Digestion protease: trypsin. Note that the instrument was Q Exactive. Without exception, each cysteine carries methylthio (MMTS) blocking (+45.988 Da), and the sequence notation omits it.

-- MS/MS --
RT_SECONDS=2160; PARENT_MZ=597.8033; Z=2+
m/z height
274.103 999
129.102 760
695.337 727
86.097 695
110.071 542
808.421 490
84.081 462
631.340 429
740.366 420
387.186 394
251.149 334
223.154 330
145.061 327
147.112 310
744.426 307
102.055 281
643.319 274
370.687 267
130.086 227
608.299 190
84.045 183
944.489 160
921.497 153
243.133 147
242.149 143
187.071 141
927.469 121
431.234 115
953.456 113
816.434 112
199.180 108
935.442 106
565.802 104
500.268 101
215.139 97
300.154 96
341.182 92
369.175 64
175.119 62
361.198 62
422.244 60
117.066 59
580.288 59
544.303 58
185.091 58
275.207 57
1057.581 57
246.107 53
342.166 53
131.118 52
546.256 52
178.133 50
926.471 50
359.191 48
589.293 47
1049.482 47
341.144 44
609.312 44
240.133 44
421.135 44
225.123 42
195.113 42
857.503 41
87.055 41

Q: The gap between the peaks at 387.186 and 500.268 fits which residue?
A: Observed 113.082, residue mass 113.084, matched to leucine or isoleucine (L/I).

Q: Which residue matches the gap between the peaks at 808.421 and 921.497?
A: They sit 113.076 apart, and that matches leucine or isoleucine (L/I) (residue mass 113.084).

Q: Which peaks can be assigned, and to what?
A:
| m/z | ion |
|---|---|
| 147.112 | y1 |
| 275.207 | y2 |
| 422.244 | y3 |
| 608.299 | y5 |
| 695.337 | y6 |
| 808.421 | y7 |
| 921.497 | y8 |
| 145.061 | b2 |
| 274.103 | b3 |
| 387.186 | b4 |
| 500.268 | b5 |
| 129.102 | y1-H2O |
| 130.086 | y1-NH3 |
| 544.303 | y5-CH4SO |
| 631.340 | y6-CH4SO |
| 744.426 | y7-CH4SO |
| 857.503 | y8-CH4SO |
| 369.175 | b4-H2O |
| 117.066 | a2 |
| 246.107 | a3 |
| 359.191 | a4 |
| 565.802 | prec-CH4SO++ |
| 589.293 | prec-NH3++ |
| 187.071 | GE internal |
| 215.139 | EL-CO internal |
| 225.123 | EL-H2O internal |
| 243.133 | EL internal |
| 300.154 | GEL internal |
| 421.135 | SGEM[+15.9949] internal |
| 84.045 | imm(E-H2O) |
| 84.081 | imm(K-NH3) |
| 86.097 | imm(L/I) |
| 102.055 | imm(E) |

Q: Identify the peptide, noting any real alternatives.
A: SGELLSGEM[+15.9949]KK, 0.99

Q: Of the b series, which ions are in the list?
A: b2, b3, b4 and b5.

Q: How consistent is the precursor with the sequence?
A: The expected m/z is 597.8054, making the error -3.5 ppm.